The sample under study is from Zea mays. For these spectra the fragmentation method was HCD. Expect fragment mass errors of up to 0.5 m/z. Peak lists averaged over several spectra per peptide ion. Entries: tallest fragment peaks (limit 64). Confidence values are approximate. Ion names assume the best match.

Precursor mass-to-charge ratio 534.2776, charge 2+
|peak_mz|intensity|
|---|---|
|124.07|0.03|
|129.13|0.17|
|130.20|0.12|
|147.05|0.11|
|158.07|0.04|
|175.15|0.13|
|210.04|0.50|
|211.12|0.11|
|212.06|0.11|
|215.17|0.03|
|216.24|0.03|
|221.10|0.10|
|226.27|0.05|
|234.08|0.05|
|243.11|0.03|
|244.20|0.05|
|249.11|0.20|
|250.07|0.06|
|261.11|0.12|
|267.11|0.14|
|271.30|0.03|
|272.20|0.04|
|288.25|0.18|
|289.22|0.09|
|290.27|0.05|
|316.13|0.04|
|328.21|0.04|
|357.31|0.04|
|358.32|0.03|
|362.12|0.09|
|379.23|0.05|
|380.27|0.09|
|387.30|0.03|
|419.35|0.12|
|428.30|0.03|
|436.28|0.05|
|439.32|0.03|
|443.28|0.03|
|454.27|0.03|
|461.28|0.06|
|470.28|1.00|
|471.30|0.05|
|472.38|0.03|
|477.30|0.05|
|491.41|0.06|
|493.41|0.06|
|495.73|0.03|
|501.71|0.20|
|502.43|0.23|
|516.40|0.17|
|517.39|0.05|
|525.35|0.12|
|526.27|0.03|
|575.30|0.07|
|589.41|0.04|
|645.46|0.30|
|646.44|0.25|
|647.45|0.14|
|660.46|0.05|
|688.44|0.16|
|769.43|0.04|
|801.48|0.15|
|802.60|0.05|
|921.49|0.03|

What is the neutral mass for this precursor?
1066.541 Da. Working: subtract the proton mass 1.00728 from the m/z, then multiply by 2.

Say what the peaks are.
  147.05 y1 +K
  261.11 y2 +N
  575.30 y5 +NAE
  288.25 y5++
  688.44 y6 +L
  801.48 y7 +L
  267.11 b2 +EH
  380.27 b3 +L
  493.41 b4 +L
  129.13 y1-H2O
  243.11 y2-H2O
  244.20 y2-NH3
  443.28 y4-H2O
  249.11 b2-H2O
  362.12 b3-H2O
  589.41 b5-H2O
  660.46 b6-H2O
  525.35 prec-H2O++
  802.60 y7 iso1

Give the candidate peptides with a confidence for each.
1. EHLLNAENK: very strong